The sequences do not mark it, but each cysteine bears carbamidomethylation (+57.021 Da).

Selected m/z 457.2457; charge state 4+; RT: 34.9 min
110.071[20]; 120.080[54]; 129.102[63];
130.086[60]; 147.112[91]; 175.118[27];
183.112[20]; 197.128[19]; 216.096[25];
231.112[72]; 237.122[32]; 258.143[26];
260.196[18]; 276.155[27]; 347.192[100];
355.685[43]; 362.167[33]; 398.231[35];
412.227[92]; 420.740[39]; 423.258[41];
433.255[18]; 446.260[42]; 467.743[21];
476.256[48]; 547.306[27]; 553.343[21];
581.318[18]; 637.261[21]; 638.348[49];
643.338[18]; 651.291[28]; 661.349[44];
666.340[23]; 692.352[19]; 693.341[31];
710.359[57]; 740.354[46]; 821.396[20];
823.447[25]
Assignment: KAHLMEIQVNGGTVAEK isolated at M+1 (90%)
PTMs: none
Elemental formula: C78H133N23O25S
From protein: Large ribosomal subunit protein uL3 (RPL3, P39023)
Location: 177-193
Precursor neutral mass: 1824.954 Da (M+1 peak)
Order not fixed by the main ion series: K1-M5, V9-N10
Marked peaks: 110.071: imm(H); 129.102: y1-H2O; 130.086: y1-NH3; 147.112: y1; 183.112: b2-NH3; 216.096: int(GGT); 258.143: y2-H2O; 276.155: y2; 347.192: y3; 355.685: b6++; 412.227: b7++; 433.255: b4-NH3; 446.260: y4; 467.743: b8-NH3++; 476.256: b8++; 547.306: y5; 581.318: b5; 643.338: y7-H2O; 661.349: y7; 692.352: b6-H2O; 693.341: b6-NH3; 710.359: b6; 823.447: b7

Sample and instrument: Material from Homo sapiens was analysed. enzyme=trypsin. The data were collected using HCD fragmentation.